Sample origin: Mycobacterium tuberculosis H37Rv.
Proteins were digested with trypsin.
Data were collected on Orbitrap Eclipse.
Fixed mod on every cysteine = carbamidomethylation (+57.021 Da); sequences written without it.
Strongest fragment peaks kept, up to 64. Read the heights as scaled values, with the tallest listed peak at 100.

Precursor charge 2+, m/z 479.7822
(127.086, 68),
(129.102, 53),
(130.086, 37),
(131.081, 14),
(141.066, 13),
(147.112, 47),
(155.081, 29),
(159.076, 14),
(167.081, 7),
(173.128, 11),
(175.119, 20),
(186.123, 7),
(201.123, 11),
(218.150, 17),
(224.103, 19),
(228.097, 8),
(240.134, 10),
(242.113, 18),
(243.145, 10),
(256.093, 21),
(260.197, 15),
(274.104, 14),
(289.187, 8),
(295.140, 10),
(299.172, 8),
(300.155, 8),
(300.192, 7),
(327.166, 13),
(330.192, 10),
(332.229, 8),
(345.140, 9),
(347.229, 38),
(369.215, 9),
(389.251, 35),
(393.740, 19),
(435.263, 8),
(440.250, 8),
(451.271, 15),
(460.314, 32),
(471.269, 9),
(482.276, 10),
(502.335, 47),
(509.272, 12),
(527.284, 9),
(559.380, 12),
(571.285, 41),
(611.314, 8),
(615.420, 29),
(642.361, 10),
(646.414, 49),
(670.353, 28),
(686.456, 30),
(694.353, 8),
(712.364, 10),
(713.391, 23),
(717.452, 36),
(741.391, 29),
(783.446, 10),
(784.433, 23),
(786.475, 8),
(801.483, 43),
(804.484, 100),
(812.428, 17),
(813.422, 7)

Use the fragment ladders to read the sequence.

The precursor ion (m/z 479.7822, charge 2+) has a neutral mass of 957.550 Da.

y series (read from the C-terminus; start 19.018, water plus a proton):
y1 147.112: +128.094 = K
y2 260.197: +113.085 = L/I
y3 347.229: +87.032 = S
y4 460.314: +113.085 = L/I
y5 559.380: +99.066 = V
y6 646.414: +87.034 = S
y7 717.452: +71.038 = A
y8 804.484: +87.032 = S
Last y ion to MH+: 154.07 = a gap that fits G + P (order open)

From the N-terminus, the b series, with one proton (1.007) as its origin:
b2 155.081: +154.074 = a gap that fits G + P (order open)
b3 242.113: +87.032 = S

Sequence with mass gaps: [154.074]SASVLSLK. I and L are not distinguished.

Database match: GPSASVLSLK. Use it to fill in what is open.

154.074: GP, 154.074 by calculation
Whole peptide: calculated 957.549 Da, measured 957.550.

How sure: 99%
Fragment assignments: y(1) at 147.11 | y(2) at 260.20 | y(3) at 347.23 | y(4) at 460.31 | y(5) at 559.38 | y(6) at 646.41 | y(7) at 717.45 | y(8) at 804.48 | y(9)++ at 451.27 | b(2) at 155.08 | b(3) at 242.11 | y(1)-H2O at 129.10 | y(1)-NH3 at 130.09 | y(8)-H2O at 786.48 | y(8)-H2O++ at 393.74 | b(3)-H2O at 224.10 | b(4)-H2O at 295.14 | a(2) at 127.09 | parent-NH3++ at 471.27 | internal SA-CO at 131.08 | internal SA-H2O at 141.07 | internal SA at 159.08 | internal LS-CO at 173.13 | internal LS at 201.12 | internal SVL at 300.19
Likely also present: RGDLEVAAK (2+), giving y(2) at 218.15 | y(3) at 289.19 | b(5) at 571.29 | b(6) at 670.35 | b(7) at 741.39 | b(8) at 812.43